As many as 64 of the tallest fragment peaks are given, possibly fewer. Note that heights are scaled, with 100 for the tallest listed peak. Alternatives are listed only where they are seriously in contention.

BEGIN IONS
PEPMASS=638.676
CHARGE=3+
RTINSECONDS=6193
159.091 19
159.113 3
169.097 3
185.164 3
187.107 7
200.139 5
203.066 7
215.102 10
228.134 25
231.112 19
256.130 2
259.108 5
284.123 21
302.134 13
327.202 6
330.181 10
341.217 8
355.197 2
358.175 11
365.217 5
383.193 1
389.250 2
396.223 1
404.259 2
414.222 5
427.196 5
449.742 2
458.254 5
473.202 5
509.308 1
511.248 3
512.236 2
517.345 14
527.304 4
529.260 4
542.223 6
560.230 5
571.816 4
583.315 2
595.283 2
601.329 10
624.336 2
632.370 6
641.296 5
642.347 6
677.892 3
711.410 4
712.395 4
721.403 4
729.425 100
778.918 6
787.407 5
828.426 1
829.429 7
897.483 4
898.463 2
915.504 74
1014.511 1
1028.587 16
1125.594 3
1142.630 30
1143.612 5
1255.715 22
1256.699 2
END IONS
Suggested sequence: [Gln->pyro-Glu]-QFVDSVINIWPDLTRK
P(correct): 0.99
Modifications: cyclisation to pyroglutamate on the N-terminus
Formula: C89H136N22O25
Intensity explained: 87%
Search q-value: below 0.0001
Precursor neutral mass: 1913.006 Da
Labelled peaks:
404.259 → y3+ +TRK
517.345 → y4+ +L
632.370 → y5+ +D
729.425 → y6+ +P
365.217 → y6++
915.504 → y7+ +W
458.254 → y7++
1028.587 → y8+ +I
1142.630 → y9+ +N
571.816 → y9++
1255.715 → y10+ +I
677.892 → y11++ +V
721.403 → y12++ +S
778.918 → y13++ +D
259.108 → b2+ +[Gln->pyro-Glu]-QF
358.175 → b3+ +V
473.202 → b4+ +D
560.230 → b5+ +S
711.410 → y6-H2O+
712.395 → y6-NH3+
897.483 → y7-H2O+
449.742 → y7-NH3++
1125.594 → y9-NH3+
542.223 → b5-H2O+
641.296 → b6-H2O+
231.112 → a2+
330.181 → a3+
159.113 → internal SV-CO
169.097 → internal SV-H2O
187.107 → internal SV
200.139 → internal IN-CO
203.066 → internal DS
215.102 → internal VD
228.134 → internal IN
284.123 → internal VDS-H2O
302.134 → internal VDS
327.202 → internal VIN
341.217 → internal INI
583.315 → internal PDLTR
159.091 → immonium W

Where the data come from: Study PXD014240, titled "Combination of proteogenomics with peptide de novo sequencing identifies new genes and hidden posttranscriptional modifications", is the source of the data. Sample: Sordaria macrospora. Conditions of this sample: strain: R19027 (wild type); genotype: wild type; genome: PRJNA391581; material: mycelium; time: 7 days; medium: BMM liquid medium; method: trypsin digestion, pH 8. Enzyme: trypsin.